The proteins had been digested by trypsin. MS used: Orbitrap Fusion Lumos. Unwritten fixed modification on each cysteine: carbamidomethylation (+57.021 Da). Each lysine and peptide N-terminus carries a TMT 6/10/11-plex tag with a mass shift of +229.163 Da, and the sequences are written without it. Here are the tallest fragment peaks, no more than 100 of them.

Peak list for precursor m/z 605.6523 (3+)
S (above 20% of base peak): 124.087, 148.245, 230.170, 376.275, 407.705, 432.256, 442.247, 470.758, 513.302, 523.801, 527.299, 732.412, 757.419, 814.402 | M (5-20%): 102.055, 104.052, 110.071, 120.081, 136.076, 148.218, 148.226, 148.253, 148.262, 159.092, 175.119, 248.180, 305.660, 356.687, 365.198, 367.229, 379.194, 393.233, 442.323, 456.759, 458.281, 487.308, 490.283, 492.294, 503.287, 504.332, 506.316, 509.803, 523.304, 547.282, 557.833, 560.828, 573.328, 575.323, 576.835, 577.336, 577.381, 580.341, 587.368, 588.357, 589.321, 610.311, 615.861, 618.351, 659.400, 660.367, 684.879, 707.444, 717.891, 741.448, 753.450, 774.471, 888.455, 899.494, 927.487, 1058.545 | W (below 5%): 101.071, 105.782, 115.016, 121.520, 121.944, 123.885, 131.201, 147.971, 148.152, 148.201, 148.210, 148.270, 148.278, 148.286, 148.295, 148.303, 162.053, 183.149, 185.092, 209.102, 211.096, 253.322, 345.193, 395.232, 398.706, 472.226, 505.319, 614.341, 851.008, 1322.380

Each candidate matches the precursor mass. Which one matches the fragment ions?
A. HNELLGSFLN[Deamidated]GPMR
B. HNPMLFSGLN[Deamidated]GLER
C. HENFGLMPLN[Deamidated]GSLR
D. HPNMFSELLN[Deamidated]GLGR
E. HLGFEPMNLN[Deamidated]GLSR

Selected: C, HENFGLMPLN[Deamidated]GSLR. Ion types: b and y; matched: 4 for A, 2 for B, 13 for C, 2 for D and 5 for E.

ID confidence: very strong
Peak identities:
102.06: E immonium
104.05: M immonium
110.07: H immonium
120.08: F immonium
175.12: y1
230.17: whole tag
305.66: b3^2
367.23: b1
379.19: b4^2
407.71: b5^2
432.26: y4
547.28: y5
610.31: b3
660.37: y6
757.42: y7
814.40: b5
888.46: y8
899.49: a6
927.49: b6